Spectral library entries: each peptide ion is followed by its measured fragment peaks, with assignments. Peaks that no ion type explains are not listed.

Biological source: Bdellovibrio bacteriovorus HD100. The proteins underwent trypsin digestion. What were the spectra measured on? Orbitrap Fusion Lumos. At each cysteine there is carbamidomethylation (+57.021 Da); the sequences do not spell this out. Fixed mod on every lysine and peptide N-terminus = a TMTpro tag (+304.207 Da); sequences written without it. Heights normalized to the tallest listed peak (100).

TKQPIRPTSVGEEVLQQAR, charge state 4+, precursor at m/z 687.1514
(305.214, 6)(whole tag) (357.186, 4)(y3-NH3) (374.214, 13)(y3) (419.784, 12)(b2²⁺) (444.957, 18)(b6³⁺) (483.814, 31)(b3²⁺) (485.244, 7)(y4-NH3) (502.271, 26)(y4)
(540.001, 5)(b9³⁺) (588.881, 14)(b5²⁺) (592.031, 5)(b11³⁺) (615.356, 42)(y5) (635.046, 33)(b12³⁺) (678.060, 100)(b13³⁺) (682.647, 27)(prec-H2O⁴⁺) (682.896, 36)(prec-NH3⁴⁺)
(711.081, 52)(b14³⁺) (714.424, 30)(y6) (748.775, 5)(b15³⁺) (749.112, 8)(b15³⁺ 13C) (952.070, 11)(b12²⁺) (954.518, 7)(y17²⁺) (972.516, 8)(y8) (1016.585, 49)(b13²⁺)
(1029.526, 29)(y9) (1066.120, 21)(b14²⁺) (1122.666, 7)(b15²⁺) (1128.605, 7)(y10) (1413.731, 29)(y13) (1762.939, 4)(y16-NH3)
Certainty: 0.99